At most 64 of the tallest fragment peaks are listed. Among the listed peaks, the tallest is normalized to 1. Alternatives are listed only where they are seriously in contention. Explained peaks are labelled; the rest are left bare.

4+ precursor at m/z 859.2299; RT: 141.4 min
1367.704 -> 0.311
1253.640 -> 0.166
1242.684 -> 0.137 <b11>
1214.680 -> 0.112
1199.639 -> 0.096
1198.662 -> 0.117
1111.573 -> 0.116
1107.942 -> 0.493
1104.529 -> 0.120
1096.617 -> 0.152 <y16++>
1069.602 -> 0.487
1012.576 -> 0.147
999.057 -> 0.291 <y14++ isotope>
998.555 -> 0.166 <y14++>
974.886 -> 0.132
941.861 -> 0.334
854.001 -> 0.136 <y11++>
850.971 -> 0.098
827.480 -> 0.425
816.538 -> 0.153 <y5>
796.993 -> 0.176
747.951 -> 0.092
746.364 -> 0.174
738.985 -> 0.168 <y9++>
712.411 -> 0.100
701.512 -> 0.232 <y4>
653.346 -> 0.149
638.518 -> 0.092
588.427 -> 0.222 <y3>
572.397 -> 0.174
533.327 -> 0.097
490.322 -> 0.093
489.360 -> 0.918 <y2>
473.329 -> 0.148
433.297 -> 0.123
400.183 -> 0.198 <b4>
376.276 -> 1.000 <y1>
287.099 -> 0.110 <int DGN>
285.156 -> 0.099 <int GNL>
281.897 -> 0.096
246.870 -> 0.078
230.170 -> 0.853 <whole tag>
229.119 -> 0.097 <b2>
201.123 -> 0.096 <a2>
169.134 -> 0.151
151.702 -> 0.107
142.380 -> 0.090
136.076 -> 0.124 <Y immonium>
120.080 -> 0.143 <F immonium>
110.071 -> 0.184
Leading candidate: IDGNLVIRPYTPVSSDDDK[TMT6plex]GFVDLVIK[TMT6plex]
How sure: probable
Chemical formula: C150[13C]8H255N35[15N]2O47
Calculated mass: 3432.8910 Da
Bond coverage: 11 of 26
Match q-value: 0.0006
Observed mass: 3432.890 Da
Order not fixed by the main ion series: I1-D2, G3-N4, L5-T11, P12-V13, S14-D16, K19-V22

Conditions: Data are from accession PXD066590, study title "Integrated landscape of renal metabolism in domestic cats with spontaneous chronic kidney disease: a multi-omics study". The biological material was derived from Felis catus. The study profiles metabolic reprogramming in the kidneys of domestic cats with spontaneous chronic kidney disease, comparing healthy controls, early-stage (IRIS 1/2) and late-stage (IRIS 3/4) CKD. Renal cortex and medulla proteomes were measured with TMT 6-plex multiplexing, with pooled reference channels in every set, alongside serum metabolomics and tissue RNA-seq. Recorded for this sample: material: kidney medulla. Protein cleavage by trypsin. Which instrument? Orbitrap Fusion Lumos.